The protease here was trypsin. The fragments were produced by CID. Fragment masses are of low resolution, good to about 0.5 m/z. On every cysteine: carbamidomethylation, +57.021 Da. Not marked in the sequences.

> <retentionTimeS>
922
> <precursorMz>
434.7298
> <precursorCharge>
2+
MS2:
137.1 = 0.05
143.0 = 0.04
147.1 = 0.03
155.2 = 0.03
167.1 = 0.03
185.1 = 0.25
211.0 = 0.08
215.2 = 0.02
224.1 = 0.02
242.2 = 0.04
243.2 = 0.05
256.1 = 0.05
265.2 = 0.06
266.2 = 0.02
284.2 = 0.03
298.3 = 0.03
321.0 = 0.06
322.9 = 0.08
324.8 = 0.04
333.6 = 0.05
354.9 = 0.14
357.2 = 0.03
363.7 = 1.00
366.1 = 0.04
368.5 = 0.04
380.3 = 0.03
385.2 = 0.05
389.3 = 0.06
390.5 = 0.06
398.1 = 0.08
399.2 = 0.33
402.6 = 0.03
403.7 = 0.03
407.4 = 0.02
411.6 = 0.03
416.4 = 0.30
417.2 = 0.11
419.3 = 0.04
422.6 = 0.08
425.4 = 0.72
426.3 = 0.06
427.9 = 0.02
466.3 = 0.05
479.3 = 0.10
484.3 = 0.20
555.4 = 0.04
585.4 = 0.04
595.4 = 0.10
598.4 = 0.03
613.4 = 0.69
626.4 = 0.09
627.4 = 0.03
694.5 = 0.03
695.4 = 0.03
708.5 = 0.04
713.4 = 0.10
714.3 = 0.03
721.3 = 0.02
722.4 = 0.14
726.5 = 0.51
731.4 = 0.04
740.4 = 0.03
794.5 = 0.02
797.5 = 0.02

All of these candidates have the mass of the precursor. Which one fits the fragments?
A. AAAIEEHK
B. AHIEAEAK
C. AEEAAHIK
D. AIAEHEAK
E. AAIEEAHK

The peptide is AAIEEAHK (E). Tally of matched b and y ions: 9 for A, 4 for B, 4 for C, 10 for D and 15 for E.

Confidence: high, 99%
Ion assignments:
y6++	363.7
precursor-H2O++	425.4
y5	613.4
y6	726.5
y7++	399.2
y4	484.3
b7	722.4
y6-H2O++	354.9
y5-H2O	595.4
y4-H2O	466.3
b4	385.2
b3	256.1
b6	585.4
b2	143.0
y6-H2O	708.5
y2	284.2
a4	357.2
y1	147.1
y7	797.5